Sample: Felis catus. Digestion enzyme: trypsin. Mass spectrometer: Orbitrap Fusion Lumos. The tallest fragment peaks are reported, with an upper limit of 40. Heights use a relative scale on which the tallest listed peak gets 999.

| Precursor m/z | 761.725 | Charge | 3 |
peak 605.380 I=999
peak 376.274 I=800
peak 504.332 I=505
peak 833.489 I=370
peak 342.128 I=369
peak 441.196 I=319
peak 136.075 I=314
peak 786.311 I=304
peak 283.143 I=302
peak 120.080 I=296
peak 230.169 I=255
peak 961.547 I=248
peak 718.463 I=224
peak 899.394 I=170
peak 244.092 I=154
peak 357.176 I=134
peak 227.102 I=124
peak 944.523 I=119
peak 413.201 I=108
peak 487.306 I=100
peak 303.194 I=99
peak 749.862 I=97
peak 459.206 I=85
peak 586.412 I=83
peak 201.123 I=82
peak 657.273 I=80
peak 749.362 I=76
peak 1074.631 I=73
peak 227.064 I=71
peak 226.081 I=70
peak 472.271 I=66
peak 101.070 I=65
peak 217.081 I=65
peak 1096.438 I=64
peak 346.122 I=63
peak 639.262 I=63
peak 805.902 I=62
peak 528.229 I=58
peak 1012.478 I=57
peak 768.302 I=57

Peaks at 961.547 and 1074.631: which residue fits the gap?
The observed gap, 113.084, agrees with the residue mass of leucine or isoleucine (L/I), 113.084.

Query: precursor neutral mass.
A neutral mass of 2282.153 Da follows from (m/z − 1.00728) × 3.

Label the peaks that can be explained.
y1 +K[TMT6plex] = 376.274, y2 +Q = 504.332, y3 +T = 605.380, y3++ = 303.194, y4 +I = 718.463, y5 +D = 833.489, y6 +Q = 961.547, y7 +I = 1074.631, b9 = 1096.438, y2-NH3 = 487.306, y6-NH3 = 944.523, y6-H2O++ = 472.271, a2 = 283.143, SE internal = 217.081, PE internal = 227.102, QD internal = 244.092, PED internal = 342.128, SEE internal = 346.122, IQD internal = 357.176, PEDV internal = 441.196, SEEL internal = 459.206, PEDVS internal = 528.229, PEDVSE internal = 657.273, Q immonium = 101.070, F immonium = 120.080, Y immonium = 136.075, whole tag = 230.169

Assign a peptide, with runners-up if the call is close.
- FYPEDVSEELIQDITQK[TMT6plex] | 99%

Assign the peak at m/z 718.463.
That peak, m/z 718.463, is y4: the last 4 residues (ITQK), charge 1+.

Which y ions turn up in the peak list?
y1, y2, y3, y4, y5, y6 and y7.